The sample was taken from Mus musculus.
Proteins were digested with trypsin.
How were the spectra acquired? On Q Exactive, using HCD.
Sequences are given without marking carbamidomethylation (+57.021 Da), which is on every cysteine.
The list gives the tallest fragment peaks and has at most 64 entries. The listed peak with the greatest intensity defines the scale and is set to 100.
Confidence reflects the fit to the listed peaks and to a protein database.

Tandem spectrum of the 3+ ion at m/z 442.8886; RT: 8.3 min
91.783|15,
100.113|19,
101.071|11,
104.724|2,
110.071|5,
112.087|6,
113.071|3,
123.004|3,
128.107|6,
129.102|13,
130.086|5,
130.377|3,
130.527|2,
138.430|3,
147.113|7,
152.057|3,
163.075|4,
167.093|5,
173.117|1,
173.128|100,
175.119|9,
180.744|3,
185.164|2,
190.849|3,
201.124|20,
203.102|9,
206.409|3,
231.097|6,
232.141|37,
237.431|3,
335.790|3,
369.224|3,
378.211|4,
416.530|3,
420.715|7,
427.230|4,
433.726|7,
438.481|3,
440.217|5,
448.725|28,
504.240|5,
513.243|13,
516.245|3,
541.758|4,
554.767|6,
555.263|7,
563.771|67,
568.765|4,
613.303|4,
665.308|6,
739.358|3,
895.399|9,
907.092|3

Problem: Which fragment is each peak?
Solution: y1+ = 175.12, y2+ = 232.14, y9++ = 448.73, y10++ = 513.24, y11++ = 563.77, y12++ = 613.30, b2+ = 201.12, y9-NH3++ = 440.22, y10-H2O++ = 504.24, y11-H2O++ = 554.77, y11-NH3++ = 555.26, a2+ = 173.13, TE-CO internal = 203.10, TE internal = 231.10, immonium H = 110.07, immonium R-NH3 = 112.09

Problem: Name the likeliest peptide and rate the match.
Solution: TVTEGGAAHRDGR
Certainty: 0.99